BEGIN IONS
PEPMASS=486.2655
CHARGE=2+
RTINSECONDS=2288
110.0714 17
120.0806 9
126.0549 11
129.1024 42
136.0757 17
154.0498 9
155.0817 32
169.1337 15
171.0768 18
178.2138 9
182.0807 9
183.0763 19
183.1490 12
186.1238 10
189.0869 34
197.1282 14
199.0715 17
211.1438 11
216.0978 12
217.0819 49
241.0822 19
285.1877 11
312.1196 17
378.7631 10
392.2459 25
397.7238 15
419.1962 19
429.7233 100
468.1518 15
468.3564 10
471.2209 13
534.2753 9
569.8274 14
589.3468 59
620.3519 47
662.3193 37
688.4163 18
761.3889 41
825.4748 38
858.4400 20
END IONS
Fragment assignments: 419.20 = y(4) | 662.32 = y(6) | 761.39 = y(7) | 858.44 = y(8) | 429.72 = y(8)++ | 211.14 = b(2) | 397.72 = y(8)-CH4SO++ | 183.15 = a(2)
Assignment: LPVDKPVGM(ox) (confidence 0.99)
Modifications: oxidation on M9 | Formula: C43H74N10O13S | Monoisotopic mass: 970.5158 Da | Precursor mass error: +0.7 ppm | Matched intensity: 28% | Cleavages seen: 4 of 8 | Source protein: Amyloid beta precursor protein binding family B member 2 (APBB2, Q92870) | Measured neutral mass: 970.516 Da | Order taken from the database: D4-K5, P6-M9

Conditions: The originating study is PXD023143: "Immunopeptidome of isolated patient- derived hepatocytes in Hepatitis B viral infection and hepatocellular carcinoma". Material from Homo sapiens was analysed. Sample conditions: extract: HLA-I bound peptides (immunoprecipitation). Measurement was carried out with no protease digestion. These are HCD spectra acquired on Orbitrap Fusion Lumos.